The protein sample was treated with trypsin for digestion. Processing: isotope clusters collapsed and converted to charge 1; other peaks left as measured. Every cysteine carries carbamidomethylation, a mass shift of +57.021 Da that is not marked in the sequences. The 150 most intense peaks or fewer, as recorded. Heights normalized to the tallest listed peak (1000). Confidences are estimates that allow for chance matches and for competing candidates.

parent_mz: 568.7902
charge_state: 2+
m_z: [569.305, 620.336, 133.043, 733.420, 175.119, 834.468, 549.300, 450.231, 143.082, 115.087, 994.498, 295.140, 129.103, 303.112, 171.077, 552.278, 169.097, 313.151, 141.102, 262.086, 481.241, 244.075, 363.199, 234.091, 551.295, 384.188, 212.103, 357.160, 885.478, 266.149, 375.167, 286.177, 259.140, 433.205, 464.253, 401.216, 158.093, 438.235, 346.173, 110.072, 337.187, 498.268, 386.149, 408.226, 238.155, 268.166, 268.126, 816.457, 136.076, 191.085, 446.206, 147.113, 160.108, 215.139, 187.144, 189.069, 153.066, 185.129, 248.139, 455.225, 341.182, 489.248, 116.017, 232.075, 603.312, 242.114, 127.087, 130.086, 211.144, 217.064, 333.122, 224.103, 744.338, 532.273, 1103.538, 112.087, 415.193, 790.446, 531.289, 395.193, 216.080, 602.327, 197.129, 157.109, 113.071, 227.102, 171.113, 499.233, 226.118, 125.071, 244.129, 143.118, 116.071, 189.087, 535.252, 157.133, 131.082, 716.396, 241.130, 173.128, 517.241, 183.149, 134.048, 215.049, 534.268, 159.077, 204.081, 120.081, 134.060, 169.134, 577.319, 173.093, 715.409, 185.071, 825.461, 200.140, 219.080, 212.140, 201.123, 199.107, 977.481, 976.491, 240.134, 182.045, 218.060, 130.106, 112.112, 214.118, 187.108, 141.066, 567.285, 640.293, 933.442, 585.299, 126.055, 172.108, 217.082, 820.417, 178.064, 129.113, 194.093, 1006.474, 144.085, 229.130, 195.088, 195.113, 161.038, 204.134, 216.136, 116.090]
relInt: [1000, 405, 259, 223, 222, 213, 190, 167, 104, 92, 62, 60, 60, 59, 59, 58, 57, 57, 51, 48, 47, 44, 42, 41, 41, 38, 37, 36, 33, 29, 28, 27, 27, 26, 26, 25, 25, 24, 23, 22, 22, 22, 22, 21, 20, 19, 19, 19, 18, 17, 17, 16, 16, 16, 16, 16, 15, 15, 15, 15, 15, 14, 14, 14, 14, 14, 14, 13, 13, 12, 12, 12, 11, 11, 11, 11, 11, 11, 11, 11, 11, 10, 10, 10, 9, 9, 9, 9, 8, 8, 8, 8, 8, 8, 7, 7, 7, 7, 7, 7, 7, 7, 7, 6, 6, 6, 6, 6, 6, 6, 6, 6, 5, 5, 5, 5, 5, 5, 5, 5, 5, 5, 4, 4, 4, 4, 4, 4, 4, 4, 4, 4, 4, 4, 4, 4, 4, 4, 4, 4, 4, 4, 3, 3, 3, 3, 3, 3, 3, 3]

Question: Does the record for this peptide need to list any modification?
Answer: No modification to report.

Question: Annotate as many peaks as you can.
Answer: 175.119 [y1], 363.199 [y3], 450.231 [y4], 549.300 [y5], 620.336 [y6], 733.420 [y7], 834.468 [y8], 994.498 [y9], 143.082 [b2], 303.112 [b3], 517.241 [b5], 157.109 [y1-H2O], 158.093 [y1-NH3], 259.140 [y2-NH3], 346.173 [y3-NH3], 433.205 [y4-NH3], 531.289 [y5-H2O], 532.273 [y5-NH3], 266.149 [y5-H2O^2+], 602.327 [y6-H2O], 603.312 [y6-NH3], 715.409 [y7-H2O], 716.396 [y7-NH3], 816.457 [y8-H2O], 976.491 [y9-H2O], 977.481 [y9-NH3], 125.071 [b2-H2O], 386.149 [b4-H2O], 499.233 [b5-H2O], 115.087 [a2], 489.248 [a5], 143.118 [int AV-CO], 157.133 [int LA-CO], 169.097 [int VS-H2O], 171.077 [int ST-H2O], 171.113 [int AV], 185.129 [int LA], 187.108 [int VS], 187.144 [int TL-CO], 189.087 [int ST], 197.129 [int TL-H2O], 204.081 [int AC-CO], 215.139 [int TL], 232.075 [int AC], 234.091 [int CT-CO], 244.075 [int CT-H2O], 262.086 [int CT], 268.166 [int TLA-H2O], 286.177 [int TLA], 333.122 [int ACT], 357.160 [int CTL-H2O], 375.167 [int CTL], 446.206 [int ACTL], 112.087 [R-NH3 immonium], 129.113 [R immonium], 133.043 [C(cam) immonium], 116.090 [a2 isotope], 134.048 [C(cam) immonium isotope], 144.085 [b2 isotope]

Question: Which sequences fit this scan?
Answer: AACTLAVSSTR, near certain

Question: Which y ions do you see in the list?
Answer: y1, y3, y4, y5, y6, y7, y8 and y9.

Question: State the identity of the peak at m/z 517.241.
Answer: It is b5 at m/z 517.241: the first 5 residues (AACTL), charge 1+.

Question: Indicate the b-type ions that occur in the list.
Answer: b2, b3 and b5.

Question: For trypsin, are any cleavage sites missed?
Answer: None.